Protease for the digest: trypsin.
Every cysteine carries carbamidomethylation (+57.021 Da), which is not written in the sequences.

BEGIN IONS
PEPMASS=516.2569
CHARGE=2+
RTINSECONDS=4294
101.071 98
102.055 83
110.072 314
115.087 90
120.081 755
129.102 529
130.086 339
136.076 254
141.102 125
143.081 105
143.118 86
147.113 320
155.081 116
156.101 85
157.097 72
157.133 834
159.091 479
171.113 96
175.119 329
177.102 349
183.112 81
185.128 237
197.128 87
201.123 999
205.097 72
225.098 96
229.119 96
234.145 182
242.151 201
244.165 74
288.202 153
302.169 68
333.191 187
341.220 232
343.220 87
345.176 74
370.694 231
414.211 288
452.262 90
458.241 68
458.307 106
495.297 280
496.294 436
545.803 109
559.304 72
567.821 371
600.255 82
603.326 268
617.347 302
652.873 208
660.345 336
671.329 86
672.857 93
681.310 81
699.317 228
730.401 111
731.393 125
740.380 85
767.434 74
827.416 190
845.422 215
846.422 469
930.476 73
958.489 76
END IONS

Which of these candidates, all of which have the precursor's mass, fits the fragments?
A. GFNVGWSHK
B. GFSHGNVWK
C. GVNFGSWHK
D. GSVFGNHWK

B fits best. Looking at matched b and y ions, we get 4 for A, 11 for B, 2 for C and 3 for D.

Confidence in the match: confident, 99%
Peak identities:
- y1, 147.113
- y2, 333.191
- y5, 603.326
- y5^2+, 302.169
- y6, 740.380
- y6^2+, 370.694
- y7, 827.416
- y7^2+, 414.211
- b2, 205.097
- b6, 600.255
- b7, 699.317
- y1-18, 129.102
- y1-17, 130.086
- b7-18, 681.310
- a2, 177.102
- a7, 671.329
- H immonium, 110.072
- F immonium, 120.081
- W immonium, 159.091